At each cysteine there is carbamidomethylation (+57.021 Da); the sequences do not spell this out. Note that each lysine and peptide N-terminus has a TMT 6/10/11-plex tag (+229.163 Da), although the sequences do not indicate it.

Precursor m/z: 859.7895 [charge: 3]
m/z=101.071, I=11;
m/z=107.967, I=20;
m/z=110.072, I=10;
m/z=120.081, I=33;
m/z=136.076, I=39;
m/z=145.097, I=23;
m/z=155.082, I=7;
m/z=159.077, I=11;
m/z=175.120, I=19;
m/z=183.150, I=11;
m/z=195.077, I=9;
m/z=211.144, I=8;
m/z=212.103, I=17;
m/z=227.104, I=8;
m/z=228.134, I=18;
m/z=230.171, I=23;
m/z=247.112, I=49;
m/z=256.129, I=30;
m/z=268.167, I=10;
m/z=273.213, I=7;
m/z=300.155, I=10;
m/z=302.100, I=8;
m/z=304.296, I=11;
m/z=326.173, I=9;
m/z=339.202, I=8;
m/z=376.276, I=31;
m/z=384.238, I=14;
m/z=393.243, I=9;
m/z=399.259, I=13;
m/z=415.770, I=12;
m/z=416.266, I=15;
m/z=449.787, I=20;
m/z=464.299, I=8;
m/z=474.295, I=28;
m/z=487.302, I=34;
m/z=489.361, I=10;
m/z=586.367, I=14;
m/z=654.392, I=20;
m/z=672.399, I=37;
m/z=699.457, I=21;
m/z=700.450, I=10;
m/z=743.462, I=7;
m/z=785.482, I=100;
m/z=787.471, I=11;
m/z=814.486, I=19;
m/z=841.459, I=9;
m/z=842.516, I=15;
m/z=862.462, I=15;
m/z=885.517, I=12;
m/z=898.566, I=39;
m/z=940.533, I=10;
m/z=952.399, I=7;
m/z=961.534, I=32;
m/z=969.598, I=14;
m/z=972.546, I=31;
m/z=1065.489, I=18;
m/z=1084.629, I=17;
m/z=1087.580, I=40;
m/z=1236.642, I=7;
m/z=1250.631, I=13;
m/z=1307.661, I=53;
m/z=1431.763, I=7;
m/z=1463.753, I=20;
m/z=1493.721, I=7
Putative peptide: MLPTIIADN(deam)AGYDSADLVAQLR
Confidence: fairly high
Alternatives: MLPTIIADNAGYDSADLVAQLR with an M+1 precursor (very low)
The 1 Da shift has two readings: isotope or deamidation.
PTMs: deamidation on N9; Elemental formula: C110[13C]4H186N27[15N]O37S; Error: +4.2 ppm; Explained intensity: 55%; Bond coverage: 17 of 21; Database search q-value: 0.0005; Protein: T-complex protein 1 subunit beta (Cct2, Q5XIM9); Location: 445-466; Protein's organism: Rattus norvegicus; Observed mass: 2576.347 Da; Order not fixed by the main ion series: M1-L2, P3-T4, N9-A10, Q20-L21
Fragment matches for the first candidate: immonium Q at 101.071, immonium Y at 136.076, int. SA at 159.077, y1 at 175.120, int. LP-CO at 183.150, int. LP at 211.144, intact tag at 230.171, int. IAD at 300.155, int. ADN(deam) at 302.100, int. TIIA at 399.259, y3 at 416.266, b2 at 474.295, y4 at 487.302, y5 at 586.367, b4-H2O at 654.392, b4 at 672.399, y6 at 699.457, b5 at 785.482, y7 at 814.486, y8 at 885.517, b6 at 898.566, b7 at 969.598, y9 at 972.546, b8 at 1084.629, y10 at 1087.580, y11 at 1250.631, y12 at 1307.661, y14 at 1493.721

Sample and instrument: Species: Rattus norvegicus. Sample details: material: adenohypophysis; multiplexed conditions: negative control and GnRH (gonadorelin) treated. The protein sample was treated with trypsin for digestion. Which instrument and fragmentation? Q Exactive HF and HCD.